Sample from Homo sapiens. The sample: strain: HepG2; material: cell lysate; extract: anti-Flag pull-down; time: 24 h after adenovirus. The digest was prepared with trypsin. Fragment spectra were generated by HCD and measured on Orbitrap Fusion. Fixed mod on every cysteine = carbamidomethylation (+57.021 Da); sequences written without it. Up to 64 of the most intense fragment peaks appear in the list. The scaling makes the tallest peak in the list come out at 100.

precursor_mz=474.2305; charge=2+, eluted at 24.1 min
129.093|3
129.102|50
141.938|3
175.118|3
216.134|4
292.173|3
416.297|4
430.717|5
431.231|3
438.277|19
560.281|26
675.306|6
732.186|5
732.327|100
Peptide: SKGDEQQR, secure
PTMs: none | Formula: C36H62N14O16 | Mass error: -0.4 ppm | Explained intensity: 63% | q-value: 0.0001 | Measured neutral mass: 946.446 Da | Residues whose order the peaks leave open: none
Explained peaks:
m/z 175.118: y1
m/z 216.134: b2
m/z 430.717: y7 2+
m/z 431.231: y3
m/z 560.281: y4
m/z 675.306: y5
m/z 732.327: y6